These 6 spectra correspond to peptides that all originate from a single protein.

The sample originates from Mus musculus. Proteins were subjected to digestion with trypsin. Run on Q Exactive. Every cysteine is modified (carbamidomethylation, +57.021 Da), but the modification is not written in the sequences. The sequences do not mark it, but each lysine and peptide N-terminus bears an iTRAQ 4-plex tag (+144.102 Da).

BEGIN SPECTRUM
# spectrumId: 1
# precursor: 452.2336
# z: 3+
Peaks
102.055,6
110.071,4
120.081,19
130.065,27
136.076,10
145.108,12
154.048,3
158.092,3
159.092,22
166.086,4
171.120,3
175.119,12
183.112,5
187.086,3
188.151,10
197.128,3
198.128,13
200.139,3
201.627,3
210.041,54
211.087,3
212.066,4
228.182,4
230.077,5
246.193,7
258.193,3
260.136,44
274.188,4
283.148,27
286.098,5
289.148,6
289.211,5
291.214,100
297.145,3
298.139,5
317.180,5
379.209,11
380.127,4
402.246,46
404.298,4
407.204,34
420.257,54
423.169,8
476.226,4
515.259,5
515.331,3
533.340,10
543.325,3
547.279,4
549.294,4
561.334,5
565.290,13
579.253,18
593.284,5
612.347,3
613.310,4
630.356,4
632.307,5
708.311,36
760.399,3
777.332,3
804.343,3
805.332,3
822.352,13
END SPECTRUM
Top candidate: DFWDNLEK (0.99)
Annotation:
291.214: y1
420.257: y2
533.340: y3
260.136: b1
407.204: b2
593.284: b3
708.311: b4
822.352: b5
274.188: y1-NH3
402.246: y2-H2O
201.627: y2-H2O^2
515.331: y3-H2O
630.356: y4-NH3
804.343: b5-H2O
805.332: b5-NH3
379.209: a2
565.290: a3
230.077: int(DN)
102.055: imm(E)
120.081: imm(F)
159.092: imm(W)
145.108: whole tag

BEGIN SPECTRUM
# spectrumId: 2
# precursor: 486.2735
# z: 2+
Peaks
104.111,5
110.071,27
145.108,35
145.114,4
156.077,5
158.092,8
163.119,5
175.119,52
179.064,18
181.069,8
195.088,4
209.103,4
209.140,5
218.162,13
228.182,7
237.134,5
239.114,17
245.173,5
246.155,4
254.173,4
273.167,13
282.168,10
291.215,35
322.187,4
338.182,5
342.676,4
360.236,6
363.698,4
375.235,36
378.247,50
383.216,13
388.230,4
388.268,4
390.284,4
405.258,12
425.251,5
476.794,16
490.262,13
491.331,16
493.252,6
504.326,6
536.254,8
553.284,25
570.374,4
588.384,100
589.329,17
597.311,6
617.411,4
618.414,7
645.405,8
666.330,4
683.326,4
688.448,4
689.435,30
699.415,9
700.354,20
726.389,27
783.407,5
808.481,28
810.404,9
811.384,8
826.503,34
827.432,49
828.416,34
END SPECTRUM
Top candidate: THVDSLR (0.99)
Annotation:
175.119: y1
375.235: y3
490.262: y4
589.329: y5
726.389: y6
363.698: y6^2
246.155: b1
383.216: b2
597.311: b4
342.676: b5^2
158.092: y1-NH3
666.330: b5-H2O
218.162: a1
110.071: imm(H)
145.108: whole tag

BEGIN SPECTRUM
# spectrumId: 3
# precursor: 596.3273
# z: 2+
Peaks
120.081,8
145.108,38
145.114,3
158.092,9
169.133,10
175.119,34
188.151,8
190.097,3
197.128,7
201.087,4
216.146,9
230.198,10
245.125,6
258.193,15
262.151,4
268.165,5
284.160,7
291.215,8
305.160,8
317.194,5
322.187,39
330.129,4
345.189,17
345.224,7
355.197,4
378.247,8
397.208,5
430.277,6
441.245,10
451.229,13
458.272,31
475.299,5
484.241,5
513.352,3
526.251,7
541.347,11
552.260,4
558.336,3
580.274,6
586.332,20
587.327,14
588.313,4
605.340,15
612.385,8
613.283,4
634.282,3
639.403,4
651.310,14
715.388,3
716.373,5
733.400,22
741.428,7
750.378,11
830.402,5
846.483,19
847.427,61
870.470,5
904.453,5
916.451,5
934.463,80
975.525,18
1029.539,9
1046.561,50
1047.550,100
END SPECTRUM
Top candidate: LSPVAEEFR (0.99)
Annotation:
175.119: y1
322.187: y2
451.229: y3
580.274: y4
651.310: y5
750.378: y6
847.427: y7
934.463: y8
258.193: b1
345.224: b2
541.347: b4
612.385: b5
741.428: b6
870.470: b7
158.092: y1-NH3
305.160: y2-NH3
634.282: y5-NH3
830.402: y7-NH3
916.451: y8-H2O
230.198: a1
513.352: a4
587.327: parent-H2O^2
169.133: int(PV-CO)
197.128: int(PV)
201.087: int(AE)
268.165: int(PVA)
284.160: int(SPV)
330.129: int(AEE)
355.197: int(SPVA)
397.208: int(PVAE)
526.251: int(PVAEE)
120.081: imm(F)
145.108: whole tag

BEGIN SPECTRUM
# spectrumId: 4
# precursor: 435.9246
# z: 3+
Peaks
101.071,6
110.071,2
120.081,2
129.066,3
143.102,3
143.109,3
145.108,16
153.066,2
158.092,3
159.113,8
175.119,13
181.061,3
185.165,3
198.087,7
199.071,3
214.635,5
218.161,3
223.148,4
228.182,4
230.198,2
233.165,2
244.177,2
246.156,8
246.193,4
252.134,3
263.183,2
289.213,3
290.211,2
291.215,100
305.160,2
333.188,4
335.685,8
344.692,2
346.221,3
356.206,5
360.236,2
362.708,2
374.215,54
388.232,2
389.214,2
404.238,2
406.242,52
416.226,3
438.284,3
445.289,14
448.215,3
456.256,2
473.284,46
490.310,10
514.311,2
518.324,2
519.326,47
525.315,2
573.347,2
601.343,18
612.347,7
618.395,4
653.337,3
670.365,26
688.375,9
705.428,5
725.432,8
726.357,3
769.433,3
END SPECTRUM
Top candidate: TQVQSVIDK (0.99)
Annotation:
291.215: y1
406.242: y2
519.326: y3
618.395: y4
705.428: y5
246.156: b1
374.215: b2
473.284: b3
601.343: b4
688.375: b5
388.232: y2-H2O
389.214: y2-NH3
356.206: b2-H2O
456.256: b3-NH3
670.365: b5-H2O
769.433: b6-H2O
218.161: a1
346.221: a2
445.289: a3
573.347: a4
101.071: imm(Q)
145.108: whole tag

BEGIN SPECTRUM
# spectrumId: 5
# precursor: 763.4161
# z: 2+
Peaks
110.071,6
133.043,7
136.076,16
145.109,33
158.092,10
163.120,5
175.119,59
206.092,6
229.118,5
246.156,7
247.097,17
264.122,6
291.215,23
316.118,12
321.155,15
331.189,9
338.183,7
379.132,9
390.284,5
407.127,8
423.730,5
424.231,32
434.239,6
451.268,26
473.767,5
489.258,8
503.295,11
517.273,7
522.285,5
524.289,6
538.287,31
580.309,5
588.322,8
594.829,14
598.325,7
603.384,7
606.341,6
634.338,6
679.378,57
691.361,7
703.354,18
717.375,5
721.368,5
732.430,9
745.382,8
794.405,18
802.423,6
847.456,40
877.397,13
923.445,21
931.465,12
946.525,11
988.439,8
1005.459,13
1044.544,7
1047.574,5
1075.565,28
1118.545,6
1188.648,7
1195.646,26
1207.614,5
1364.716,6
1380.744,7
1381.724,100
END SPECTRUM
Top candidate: WKEDVELYR (0.99)
Annotation:
175.119: y1
338.183: y2
451.268: y3
580.309: y4
679.378: y5
794.405: y6
923.445: y7
1195.646: y8
598.325: y8^2
331.189: b1
603.384: b2
732.430: b3
847.456: b4
424.231: b4^2
946.525: b5
473.767: b5^2
1075.565: b6
538.287: b6^2
1188.648: b7
594.829: b7^2
158.092: y1-NH3
321.155: y2-NH3
434.239: y3-NH3
1047.574: a6
229.118: int(VE)
517.273: int(KED)
136.076: imm(Y)
145.109: whole tag

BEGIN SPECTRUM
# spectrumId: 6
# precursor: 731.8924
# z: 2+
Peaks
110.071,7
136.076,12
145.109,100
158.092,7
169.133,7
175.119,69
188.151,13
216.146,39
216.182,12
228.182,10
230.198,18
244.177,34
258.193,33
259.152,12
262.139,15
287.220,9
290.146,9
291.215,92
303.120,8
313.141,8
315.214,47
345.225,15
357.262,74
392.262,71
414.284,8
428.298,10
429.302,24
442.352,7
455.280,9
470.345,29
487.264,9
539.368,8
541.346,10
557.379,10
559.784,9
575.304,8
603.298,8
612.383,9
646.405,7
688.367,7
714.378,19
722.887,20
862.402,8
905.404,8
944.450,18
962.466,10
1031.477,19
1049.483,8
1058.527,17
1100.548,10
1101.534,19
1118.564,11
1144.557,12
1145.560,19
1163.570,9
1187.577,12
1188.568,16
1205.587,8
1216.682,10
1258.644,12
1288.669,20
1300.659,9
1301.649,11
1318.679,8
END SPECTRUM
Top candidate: LSPVAEEFRDR (0.99)
Annotation:
175.119: y1
290.146: y2
1118.564: y9
559.784: y9^2
1205.587: y10
603.298: y10^2
258.193: b1
345.225: b2
541.346: b4
612.383: b5
1288.669: b10
158.092: y1-NH3
575.304: y4-H2O
905.404: y7-NH3
1100.548: y9-H2O
1101.534: y9-NH3
1187.577: y10-H2O
1188.568: y10-NH3
230.198: a1
414.284: a3
722.887: parent-H2O^2
145.109: whole tag

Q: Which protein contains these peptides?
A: Apolipoprotein A-I (Apoa1, Q00623).

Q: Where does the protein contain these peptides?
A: DFWDNLEK (93-100), WKEDVELYR (131-139), LSPVAEEFR (164-172), LSPVAEEFRDR (164-174), THVDSLR (177-183), TQVQSVIDK (248-256).

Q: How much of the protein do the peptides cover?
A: 44 of its 264 residues (17%).